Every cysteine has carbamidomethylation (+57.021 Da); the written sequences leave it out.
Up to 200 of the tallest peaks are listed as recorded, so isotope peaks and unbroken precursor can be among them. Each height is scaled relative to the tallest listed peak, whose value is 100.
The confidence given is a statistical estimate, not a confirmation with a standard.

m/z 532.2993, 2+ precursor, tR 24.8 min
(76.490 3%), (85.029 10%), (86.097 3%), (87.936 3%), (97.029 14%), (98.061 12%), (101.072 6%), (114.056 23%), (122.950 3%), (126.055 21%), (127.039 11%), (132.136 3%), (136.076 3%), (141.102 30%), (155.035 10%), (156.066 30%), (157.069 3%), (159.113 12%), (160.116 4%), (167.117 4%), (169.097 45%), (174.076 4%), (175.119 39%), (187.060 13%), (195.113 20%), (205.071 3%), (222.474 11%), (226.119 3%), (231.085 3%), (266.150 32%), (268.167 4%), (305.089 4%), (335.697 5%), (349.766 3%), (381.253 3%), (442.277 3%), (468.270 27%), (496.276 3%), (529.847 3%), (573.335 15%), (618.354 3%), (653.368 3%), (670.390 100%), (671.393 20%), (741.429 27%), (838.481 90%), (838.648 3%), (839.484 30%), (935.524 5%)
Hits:
- GAPPAPGLIDR, probability 0.99
Cleavages seen: 6 of 10 | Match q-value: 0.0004 | From protein: Malate synthase (SMACR_05223, A0A8S8ZTF3) | Precursor neutral mass: 1062.584 Da
Interpreted peaks: 86.097 = immonium L/I; 101.072 = a2; 141.102 = internal AP-28; 167.117 = internal PP-28; 169.097 = internal AP; 175.119 = y1; 195.113 = internal PP; 226.119 = b3; 266.150 = internal APP; 268.167 = internal PGL; 335.697 = y6^2; 381.253 = internal PGLI; 468.270 = y9^2; 496.276 = internal PGLID; 573.335 = y5; 653.368 = y6-17; 670.390 = y6; 671.393 = y6 isotope; 741.429 = y7; 838.481 = y8; 839.484 = y8 isotope; 935.524 = y9

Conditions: Source organism: Sordaria macrospora. The sample: genotype: wild type; medium: SWG medium. Proteins were proteolysed with trypsin. The fragmentation method was HCD, and the measurements were made on Q Exactive HF.